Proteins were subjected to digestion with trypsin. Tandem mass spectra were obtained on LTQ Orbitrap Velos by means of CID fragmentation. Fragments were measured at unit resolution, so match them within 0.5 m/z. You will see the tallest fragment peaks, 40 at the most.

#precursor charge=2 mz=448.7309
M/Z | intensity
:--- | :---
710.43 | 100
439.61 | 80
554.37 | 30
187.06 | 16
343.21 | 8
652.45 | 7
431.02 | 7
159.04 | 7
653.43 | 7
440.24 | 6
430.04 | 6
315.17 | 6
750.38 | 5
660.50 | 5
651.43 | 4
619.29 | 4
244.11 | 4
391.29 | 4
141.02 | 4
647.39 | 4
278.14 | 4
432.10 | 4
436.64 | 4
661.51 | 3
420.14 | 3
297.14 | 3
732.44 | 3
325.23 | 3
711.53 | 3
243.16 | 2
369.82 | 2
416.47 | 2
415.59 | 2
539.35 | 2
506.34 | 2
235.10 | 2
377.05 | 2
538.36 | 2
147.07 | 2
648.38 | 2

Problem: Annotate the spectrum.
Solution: 278.14 [y2 +MK], 391.29 [y3 +L], 554.37 [y4 +Y], 710.43 [y6 +GV], 187.06 [b2 +GE], 244.11 [b3 +G], 343.21 [b4 +V], 506.34 [b5 +Y], 619.29 [b6 +L], 750.38 [b7 +M], 325.23 [b4-H2O], 732.44 [b7-H2O], 159.04 [a2], 315.17 [a4], 439.61 [prec-H2O++], 711.53 [y6 isotope]

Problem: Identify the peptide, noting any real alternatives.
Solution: {"GEGVYLMK": "confident"}

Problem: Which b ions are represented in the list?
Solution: b2, b3, b4, b5, b6 and b7.

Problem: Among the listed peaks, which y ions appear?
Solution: y2, y3, y4 and y6.

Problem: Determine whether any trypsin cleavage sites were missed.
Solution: No site was missed.